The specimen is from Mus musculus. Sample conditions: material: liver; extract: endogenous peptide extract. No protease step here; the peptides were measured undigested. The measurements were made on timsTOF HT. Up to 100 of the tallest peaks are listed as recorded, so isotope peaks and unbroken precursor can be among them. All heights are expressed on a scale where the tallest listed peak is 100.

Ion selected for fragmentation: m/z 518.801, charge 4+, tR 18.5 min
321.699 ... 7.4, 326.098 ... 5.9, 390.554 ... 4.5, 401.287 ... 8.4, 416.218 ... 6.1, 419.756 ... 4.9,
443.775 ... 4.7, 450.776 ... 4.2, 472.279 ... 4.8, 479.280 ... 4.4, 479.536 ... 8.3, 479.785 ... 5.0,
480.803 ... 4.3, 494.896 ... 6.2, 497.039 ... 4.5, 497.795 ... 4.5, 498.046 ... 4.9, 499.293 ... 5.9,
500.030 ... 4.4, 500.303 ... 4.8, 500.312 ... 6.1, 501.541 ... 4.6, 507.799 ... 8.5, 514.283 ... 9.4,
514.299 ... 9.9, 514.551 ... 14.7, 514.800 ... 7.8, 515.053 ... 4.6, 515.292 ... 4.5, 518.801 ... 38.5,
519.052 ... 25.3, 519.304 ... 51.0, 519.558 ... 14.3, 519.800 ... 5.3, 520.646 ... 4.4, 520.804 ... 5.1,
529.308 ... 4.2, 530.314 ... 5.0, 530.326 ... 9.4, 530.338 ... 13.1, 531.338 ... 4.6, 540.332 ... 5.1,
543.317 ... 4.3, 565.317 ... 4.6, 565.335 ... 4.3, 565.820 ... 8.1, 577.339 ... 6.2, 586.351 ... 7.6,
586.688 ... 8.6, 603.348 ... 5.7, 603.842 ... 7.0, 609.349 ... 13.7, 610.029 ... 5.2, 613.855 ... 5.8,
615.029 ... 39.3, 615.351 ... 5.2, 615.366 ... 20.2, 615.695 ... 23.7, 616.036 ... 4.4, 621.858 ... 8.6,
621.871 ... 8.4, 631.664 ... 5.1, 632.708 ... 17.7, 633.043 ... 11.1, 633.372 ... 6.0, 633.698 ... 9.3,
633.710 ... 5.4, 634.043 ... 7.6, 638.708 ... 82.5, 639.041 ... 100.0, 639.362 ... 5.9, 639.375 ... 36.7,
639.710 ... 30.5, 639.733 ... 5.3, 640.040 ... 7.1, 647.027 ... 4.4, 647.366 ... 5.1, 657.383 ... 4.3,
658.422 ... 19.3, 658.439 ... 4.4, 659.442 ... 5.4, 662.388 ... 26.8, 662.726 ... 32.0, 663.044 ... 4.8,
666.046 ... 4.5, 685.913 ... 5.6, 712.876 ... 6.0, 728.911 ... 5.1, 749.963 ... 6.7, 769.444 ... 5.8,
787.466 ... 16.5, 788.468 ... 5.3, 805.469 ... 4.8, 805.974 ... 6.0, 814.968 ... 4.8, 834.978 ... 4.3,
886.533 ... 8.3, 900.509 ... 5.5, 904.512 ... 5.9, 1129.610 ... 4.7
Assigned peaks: 401.287 y3 +LLR, 530.326 y4 +E, 658.422 y5 +K, 787.466 y6 +E, 886.533 y7 +V, 443.775 y7(2+), 507.799 y8(2+) +Q, 1129.610 y9 +D, 565.317 y9(2+), 621.858 y10(2+) +L, 685.913 y11(2+) +K, 749.963 y12(2+) +K, 500.303 y12(3+), 543.317 y13(3+) +E, 615.029 y15(3+) +SK, 638.708 y16(3+) +A, 479.280 y16(4+), 662.388 y17(3+) +A, 497.039 y17(4+), 472.279 b9(2+), 769.444 y6-18, 499.293 y8-17(2+), 805.469 y13-18(2+), 805.974 y13-17(2+), 514.299 parent-18(4+), 514.551 parent-17(4+), 518.801 parent(4+), 514.800 parent-17(4+) M+1, 515.053 parent-17(4+) M+2, 519.052 parent(4+) M+1, 519.304 parent(4+) M+2, 519.558 parent(4+) M+3, 615.366 y15(3+) M+1, 615.695 y15(3+) M+2, 639.041 y16(3+) M+1, 639.375 y16(3+) M+2, 639.710 y16(3+) M+3, 662.726 y17(3+) M+1, 788.468 y6 M+1
Proposed peptide: SAASKEKKLDQVEKELLR
ID confidence: 99%
Mods: none | Chemical formula: C89H158N26O30 | Share of listed intensity explained: 65% | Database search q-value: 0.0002 | Precursor neutral mass: 2071.175 Da | Stretches of unproven order: S4-K5, L16-R18